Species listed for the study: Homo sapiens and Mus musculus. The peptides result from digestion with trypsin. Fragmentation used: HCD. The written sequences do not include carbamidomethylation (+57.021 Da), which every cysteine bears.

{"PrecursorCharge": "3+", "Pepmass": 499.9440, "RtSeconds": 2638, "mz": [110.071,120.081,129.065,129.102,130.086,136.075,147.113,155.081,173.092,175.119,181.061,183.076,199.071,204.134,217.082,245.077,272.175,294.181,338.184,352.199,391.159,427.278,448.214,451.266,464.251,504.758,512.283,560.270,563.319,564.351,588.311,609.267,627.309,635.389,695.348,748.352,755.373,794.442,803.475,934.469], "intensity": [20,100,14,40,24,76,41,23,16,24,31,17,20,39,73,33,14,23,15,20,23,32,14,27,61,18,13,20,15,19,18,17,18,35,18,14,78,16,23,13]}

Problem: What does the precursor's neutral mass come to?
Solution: Evaluating 3 × (m/z − 1.00728) gives 1496.810 Da.

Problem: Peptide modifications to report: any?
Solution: Nope.

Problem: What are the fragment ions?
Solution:
y1 +R 175.119
y2 +Y 338.184
y3 +L 451.266
y4 +L 564.351
y5 +A 635.389
y7 +PA 803.475
b2 +AG 129.065
b7 695.348
b10 +PAA 934.469
HLT internal 352.199
imm H 110.071
imm Y 136.075

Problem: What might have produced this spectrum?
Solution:
* AGSQHLTPAALLYR, probability 99%

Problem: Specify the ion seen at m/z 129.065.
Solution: m/z: 129.065 | Ion: b2 | Description: the first 2 residues (AG), charge 1+

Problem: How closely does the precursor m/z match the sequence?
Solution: The expected m/z is 499.9439, making the error +0.1 ppm.